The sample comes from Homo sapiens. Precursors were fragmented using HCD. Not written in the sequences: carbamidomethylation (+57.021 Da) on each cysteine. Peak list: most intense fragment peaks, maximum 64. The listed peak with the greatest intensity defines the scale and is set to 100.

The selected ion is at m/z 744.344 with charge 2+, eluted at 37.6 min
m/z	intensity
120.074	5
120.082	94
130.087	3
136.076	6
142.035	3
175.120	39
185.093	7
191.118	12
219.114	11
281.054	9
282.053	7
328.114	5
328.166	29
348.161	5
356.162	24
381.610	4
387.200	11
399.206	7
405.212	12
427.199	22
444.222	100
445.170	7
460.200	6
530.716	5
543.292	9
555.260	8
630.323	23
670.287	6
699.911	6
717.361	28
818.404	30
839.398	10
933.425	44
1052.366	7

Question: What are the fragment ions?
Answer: 175.12 is y1 +R, 387.20 is y3 +PD, 444.22 is y4 +G, 543.29 is y5 +V, 630.32 is y6 +S, 717.36 is y7 +S, 818.40 is y8 +T, 933.43 is y9 +D, 356.16 is b3 +(pyro)-QPF, 427.20 is b4 +A, 555.26 is b5 +Q, 670.29 is b6 +D, 328.17 is a3, 399.21 is a4, 191.12 is internal FA-CO, 219.11 is internal FA, 120.08 is immonium F

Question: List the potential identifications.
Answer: (pyro)-QPFAQDTSSVGPDR 99%